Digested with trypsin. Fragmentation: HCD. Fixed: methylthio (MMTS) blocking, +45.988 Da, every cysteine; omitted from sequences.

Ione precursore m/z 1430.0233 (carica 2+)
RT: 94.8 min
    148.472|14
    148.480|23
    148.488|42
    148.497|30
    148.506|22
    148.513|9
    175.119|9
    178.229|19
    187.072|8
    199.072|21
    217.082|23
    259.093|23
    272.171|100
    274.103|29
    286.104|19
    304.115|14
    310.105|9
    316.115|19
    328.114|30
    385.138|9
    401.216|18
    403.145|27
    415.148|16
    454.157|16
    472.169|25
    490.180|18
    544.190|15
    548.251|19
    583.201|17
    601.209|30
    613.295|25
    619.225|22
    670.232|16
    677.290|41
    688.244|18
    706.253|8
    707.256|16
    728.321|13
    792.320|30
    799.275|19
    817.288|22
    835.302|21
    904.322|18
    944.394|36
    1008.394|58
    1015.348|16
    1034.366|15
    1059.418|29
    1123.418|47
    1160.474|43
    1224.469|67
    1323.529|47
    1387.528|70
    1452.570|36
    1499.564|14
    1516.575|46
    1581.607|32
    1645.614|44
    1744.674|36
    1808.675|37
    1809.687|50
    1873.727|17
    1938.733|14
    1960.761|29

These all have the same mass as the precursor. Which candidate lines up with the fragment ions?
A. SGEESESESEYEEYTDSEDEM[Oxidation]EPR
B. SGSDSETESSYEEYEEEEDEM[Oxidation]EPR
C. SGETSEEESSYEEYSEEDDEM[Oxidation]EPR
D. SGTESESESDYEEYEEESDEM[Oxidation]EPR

A; SGEESESESEYEEYTDSEDEM[Oxidation]EPR.

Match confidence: secure, 99%
What each peak is: y1 at 175.119 | int. GE at 187.072 | int. ES-18 at 199.072 | int. ES at 217.082 | int. EE at 259.093 | y2 at 272.171 | b3 at 274.103 | int. SES-18 at 286.104 | int. SES at 304.115 | int. GEE at 316.115 | b4-18 at 385.138 | y3 at 401.216 | b4 at 403.145 | b5-18 at 472.169 | b5 at 490.180 | y4 at 548.251 | b6-18 at 601.209 | y5-64 at 613.295 | b6 at 619.225 | y5 at 677.290 | b7-18 at 688.244 | b7 at 706.253 | y6-64 at 728.321 | y6 at 792.320 | b8-18 at 817.288 | b8 at 835.302 | b9-18 at 904.322 | y8-64 at 944.394 | y8 at 1008.394 | y9-64 at 1059.418 | y9 at 1123.418 | y10-64 at 1160.474 | y10 at 1224.469 | y11-64 at 1323.529 | y11 at 1387.528 | y12-64 at 1452.570 | y12-17 at 1499.564 | y12 at 1516.575 | y13 at 1645.614 | y14-64 at 1744.674 | y14 at 1808.675 | y14 isotope at 1809.687 | y15-64 at 1873.727 | y16-64 at 1960.761